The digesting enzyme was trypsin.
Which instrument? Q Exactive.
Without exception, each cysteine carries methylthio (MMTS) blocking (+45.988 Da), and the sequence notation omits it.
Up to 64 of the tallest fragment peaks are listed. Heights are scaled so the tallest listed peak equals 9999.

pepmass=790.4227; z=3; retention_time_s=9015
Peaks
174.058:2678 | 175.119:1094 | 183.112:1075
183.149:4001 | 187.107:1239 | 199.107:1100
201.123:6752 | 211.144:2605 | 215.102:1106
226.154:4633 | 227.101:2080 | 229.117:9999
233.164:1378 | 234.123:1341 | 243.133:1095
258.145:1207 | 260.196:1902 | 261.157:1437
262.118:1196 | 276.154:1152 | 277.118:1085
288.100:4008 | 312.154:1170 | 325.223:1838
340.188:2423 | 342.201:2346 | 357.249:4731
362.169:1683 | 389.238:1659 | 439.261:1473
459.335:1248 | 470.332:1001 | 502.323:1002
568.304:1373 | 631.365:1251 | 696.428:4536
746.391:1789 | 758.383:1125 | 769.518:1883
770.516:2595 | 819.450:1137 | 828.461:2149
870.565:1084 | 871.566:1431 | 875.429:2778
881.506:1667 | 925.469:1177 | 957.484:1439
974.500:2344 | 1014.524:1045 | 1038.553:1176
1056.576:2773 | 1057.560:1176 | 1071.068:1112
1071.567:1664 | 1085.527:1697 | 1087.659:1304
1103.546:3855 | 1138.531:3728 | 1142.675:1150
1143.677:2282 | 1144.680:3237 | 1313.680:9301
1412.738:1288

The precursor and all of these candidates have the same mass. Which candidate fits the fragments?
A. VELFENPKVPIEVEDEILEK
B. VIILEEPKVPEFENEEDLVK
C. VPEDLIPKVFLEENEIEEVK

Option: A; peptide: VELFENPKVPIEVEDEILEK.

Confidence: 0.99
Peak identities: 276.154 is y2+ | 389.238 is y3+ | 502.323 is y4+ | 631.365 is y5+ | 746.391 is y6+ | 875.429 is y7+ | 974.500 is y8+ | 1103.546 is y9+ | 1313.680 is y11+ | 1412.738 is y12+ | 819.450 is y14++ | 1014.524 is y17++ | 1071.068 is y18++ | 229.117 is b2+ | 342.201 is b3+ | 1056.576 is b9+ | 258.145 is y2-H2O+ | 1085.527 is y9-H2O+ | 1038.553 is b9-H2O+ | 568.304 is b10-H2O++ | 925.469 is b16-H2O++ | 201.123 is a2+ | 183.149 is int PI-CO | 211.144 is int PI | 226.154 is int PK | 233.164 is int LF-CO | 243.133 is int EL | 261.157 is int LF | 277.118 is int FE | 325.223 is int PKV | 340.188 is int PIE | 1071.567 is y18++ iso1
Looks chimeric with: VDFVDVEFPEENAGQPEIPLK [z=3] - 215.102 is b2+ | 260.196 is y2+ | 357.249 is y3+ | 362.169 is b3+ | 470.332 is y4+ | 696.428 is y6+ | 881.506 is y8+